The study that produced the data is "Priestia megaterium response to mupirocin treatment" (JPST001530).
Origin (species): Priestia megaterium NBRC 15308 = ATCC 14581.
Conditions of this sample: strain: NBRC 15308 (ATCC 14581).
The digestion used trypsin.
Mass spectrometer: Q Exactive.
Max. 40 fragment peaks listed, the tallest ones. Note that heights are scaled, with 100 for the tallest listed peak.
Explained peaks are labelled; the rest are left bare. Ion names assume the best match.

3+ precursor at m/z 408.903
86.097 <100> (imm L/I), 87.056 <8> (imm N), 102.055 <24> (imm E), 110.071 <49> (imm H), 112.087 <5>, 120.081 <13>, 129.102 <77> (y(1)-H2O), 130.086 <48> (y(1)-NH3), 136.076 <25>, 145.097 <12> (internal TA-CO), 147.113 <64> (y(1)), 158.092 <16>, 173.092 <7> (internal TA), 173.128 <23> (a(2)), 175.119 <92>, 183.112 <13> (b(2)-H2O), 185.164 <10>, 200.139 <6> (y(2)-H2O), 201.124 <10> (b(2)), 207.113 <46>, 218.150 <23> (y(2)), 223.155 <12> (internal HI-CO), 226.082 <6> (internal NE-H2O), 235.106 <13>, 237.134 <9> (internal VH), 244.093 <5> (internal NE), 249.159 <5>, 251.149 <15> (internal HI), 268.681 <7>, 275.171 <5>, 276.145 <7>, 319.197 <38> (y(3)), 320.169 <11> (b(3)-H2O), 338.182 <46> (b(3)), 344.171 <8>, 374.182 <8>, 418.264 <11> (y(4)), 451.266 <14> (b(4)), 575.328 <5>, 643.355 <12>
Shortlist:
  TVHILNEVTAK | almost certain, 99%
Calculated monoisotopic mass: 1223.6874 Da; Backbone bonds with an ion: 7 of 10; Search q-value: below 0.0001; Protein: Septation ring formation regulator EzrA (ezrA, A0A0B6ASJ0); Residues: 451-461; Precursor neutral mass: 1223.687 Da